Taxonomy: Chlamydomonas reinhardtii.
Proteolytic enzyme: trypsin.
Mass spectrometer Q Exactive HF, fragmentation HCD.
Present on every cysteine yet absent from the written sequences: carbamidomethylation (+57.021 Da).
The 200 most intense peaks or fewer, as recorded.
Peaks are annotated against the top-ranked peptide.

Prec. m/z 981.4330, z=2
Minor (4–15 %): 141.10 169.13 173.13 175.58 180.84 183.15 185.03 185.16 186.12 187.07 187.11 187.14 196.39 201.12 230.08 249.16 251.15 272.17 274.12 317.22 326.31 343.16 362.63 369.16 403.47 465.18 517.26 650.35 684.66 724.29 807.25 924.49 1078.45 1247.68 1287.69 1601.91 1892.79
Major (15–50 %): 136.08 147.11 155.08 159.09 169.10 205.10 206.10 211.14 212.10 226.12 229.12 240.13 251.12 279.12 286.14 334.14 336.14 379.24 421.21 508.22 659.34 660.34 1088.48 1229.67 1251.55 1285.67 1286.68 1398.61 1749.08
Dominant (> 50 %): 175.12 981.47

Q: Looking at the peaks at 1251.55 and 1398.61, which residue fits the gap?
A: The gap comes to 147.06. The residue that fits is phenylalanine (F), residue mass 147.07.

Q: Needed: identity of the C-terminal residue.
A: It is arginine (R).

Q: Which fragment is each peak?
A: 175.12 -> y1 +R; 508.22 -> y4 +SMD; 724.29 -> y6 +TD; 1088.48 -> y10; 1251.55 -> y11 +Y; 1398.61 -> y12 +F; 279.12 -> b2 +MF; 336.14 -> b3 +G; 465.18 -> b4 +E; 251.12 -> a2; 286.14 -> internal GEV; 334.14 -> internal FGE; 136.08 -> imm(Y)

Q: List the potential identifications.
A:
1) MFGEVFYGGHITDSMDR: high, 99%

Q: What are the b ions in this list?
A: b2, b3 and b4.

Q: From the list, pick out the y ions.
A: y1, y4, y6, y10, y11 and y12.

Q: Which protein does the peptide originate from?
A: Dynein alpha chain, flagellar outer arm (ODA11, Q39610), residues 4098 to 4114; it is shared, with other genes numbering 1.